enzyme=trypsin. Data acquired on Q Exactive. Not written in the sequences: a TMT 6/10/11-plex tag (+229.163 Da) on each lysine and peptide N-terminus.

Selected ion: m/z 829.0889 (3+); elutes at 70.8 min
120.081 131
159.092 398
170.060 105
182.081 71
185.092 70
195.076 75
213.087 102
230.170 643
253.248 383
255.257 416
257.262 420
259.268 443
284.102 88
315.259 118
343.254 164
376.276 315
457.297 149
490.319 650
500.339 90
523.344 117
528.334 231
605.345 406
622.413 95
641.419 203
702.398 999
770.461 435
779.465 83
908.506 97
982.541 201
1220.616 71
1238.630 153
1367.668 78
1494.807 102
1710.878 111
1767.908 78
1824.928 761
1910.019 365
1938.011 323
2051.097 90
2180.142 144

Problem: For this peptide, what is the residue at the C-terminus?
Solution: That is tryptophan (W).

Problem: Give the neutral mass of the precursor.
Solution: The m/z less the proton mass (1.00728), all multiplied by 3, is 2484.245 Da.

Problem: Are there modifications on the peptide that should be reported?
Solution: No, none.

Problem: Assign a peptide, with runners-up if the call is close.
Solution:
1. LNALEPDNRIESEGGLIETW | 0.90

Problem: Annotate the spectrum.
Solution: 1824.928 (b(15)); 230.170 (cleaved tag); 770.461 (b(5)); 159.092 (immonium W); 1910.019 (a(16)); 1938.011 (b(16)); 528.334 (b(3)); 641.419 (b(4)); 982.541 (b(7)); 343.254 (b(1)); 457.297 (b(2)); 2180.142 (b(18)); 315.259 (a(1)); 1710.878 (b(13)); 1494.807 (b(11)); 2051.097 (b(17)); 500.339 (a(3)); 1767.908 (b(14))

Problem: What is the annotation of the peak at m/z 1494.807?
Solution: What appears at m/z 1494.807 is b(11), namely the first 11 residues (LNALEPDNRIE), charge 1+.